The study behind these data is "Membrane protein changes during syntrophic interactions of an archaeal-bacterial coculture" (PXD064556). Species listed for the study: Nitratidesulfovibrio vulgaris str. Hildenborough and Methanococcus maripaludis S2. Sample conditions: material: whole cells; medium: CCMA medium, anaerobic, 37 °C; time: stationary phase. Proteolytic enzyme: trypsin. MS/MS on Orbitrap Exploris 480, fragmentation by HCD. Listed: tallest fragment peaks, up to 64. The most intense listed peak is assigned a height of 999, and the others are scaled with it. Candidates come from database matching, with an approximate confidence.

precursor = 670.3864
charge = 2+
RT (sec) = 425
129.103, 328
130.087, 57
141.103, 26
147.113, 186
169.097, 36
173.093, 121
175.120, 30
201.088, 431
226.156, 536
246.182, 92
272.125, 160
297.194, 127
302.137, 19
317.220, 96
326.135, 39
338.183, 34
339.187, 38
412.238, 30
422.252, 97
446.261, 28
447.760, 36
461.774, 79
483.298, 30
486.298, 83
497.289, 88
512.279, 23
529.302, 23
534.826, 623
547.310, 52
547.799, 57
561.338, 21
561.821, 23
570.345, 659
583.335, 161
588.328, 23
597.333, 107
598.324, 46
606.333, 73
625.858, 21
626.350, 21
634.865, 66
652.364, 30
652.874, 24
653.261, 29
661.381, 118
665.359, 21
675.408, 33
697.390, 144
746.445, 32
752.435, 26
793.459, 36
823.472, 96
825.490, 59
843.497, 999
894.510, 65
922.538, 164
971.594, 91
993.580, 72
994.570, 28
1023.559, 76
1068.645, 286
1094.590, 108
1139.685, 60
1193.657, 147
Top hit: AEAPKPAKTEAVK (high, 99%)
Mods: none; Theoretical neutral mass: 1338.7507 Da; Precursor mass error: +5.6 ppm; Explained intensity: 84%; Backbone bonds with an ion: 12 of 12; Species: Nitratidesulfovibrio vulgaris; Order taken from the database: none
Annotation:
| m/z | ion |
|---|---|
| 147.113 | y1 |
| 246.182 | y2 |
| 317.220 | y3 |
| 446.261 | y4 |
| 547.310 | y5 |
| 675.408 | y6 |
| 746.445 | y7 |
| 843.497 | y8 |
| 422.252 | y8++ |
| 971.594 | y9 |
| 486.298 | y9++ |
| 1068.645 | y10 |
| 534.826 | y10++ |
| 1139.685 | y11 |
| 570.345 | y11++ |
| 634.865 | y12++ |
| 201.088 | b2 |
| 272.125 | b3 |
| 665.359 | b7 |
| 793.459 | b8 |
| 894.510 | b9 |
| 447.760 | b9++ |
| 1023.559 | b10 |
| 512.279 | b10++ |
| 1094.590 | b11 |
| 547.799 | b11++ |
| 1193.657 | b12 |
| 597.333 | b12++ |
| 129.103 | y1-H2O |
| 130.087 | y1-NH3 |
| 529.302 | y5-H2O |
| 825.490 | y8-H2O |
| 561.338 | y11-H2O++ |
| 625.858 | y12-H2O++ |
| 626.350 | y12-NH3++ |
| 588.328 | b12-H2O++ |
| 173.093 | a2 |
| 661.381 | precursor-H2O++ |
| 141.103 | internal-AP-CO |
| 169.097 | internal-AP |
| 226.156 | internal-PK |
| 297.194 | internal-APK |
| 302.137 | internal-TEA |
| 598.324 | internal-PAKTEA |